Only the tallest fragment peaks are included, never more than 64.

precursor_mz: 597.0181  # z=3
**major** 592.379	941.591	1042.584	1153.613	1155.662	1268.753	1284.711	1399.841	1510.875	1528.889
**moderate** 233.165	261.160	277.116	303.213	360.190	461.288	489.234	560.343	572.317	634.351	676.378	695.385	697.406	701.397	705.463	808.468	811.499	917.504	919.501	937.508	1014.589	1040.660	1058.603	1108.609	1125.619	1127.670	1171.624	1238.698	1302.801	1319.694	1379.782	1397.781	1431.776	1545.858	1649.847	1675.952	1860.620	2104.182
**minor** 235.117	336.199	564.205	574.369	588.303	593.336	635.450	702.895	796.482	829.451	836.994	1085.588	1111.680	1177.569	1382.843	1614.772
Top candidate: LFEPYVVHVLPHLLL, 0.99
Mods: none | Calculated monoisotopic mass: 1788.0338 Da | Precursor mass error: -0.7 ppm | Protein's organism: Mus musculus | Precursor neutral mass: 1788.032 Da | Cleavage: one end was not made by the enzyme | Order not fixed by the main ion series: Y5-V6, H8-V9, P11-H12
Matched peaks:
233.165,a2
235.117,int PH
261.160,b2
277.116,int FE
360.190,int PYV
461.288,int LPHL
489.234,int EPYV
592.379,y5
695.385,int PYVVHV
705.463,y6
941.591,y8
1040.660,y9
1302.801,y11
1399.841,y12
1431.776,b12
1510.875,y13-H2O
1528.889,y13
1675.952,y14

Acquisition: Organism(s): Mus musculus. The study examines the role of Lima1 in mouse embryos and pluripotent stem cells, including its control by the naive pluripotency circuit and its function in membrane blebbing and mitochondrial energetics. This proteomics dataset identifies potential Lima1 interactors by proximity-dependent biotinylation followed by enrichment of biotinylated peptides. Recorded for this sample: treatment: proximity-dependent biotinylation of Lima1 interactors; extract: anti-biotin antibody enrichment of biotinylated peptides. Protease: trypsin. Tandem mass spectra were obtained on timsTOF Pro. Fragments with a clear isotope pattern were recalculated as singly charged ions.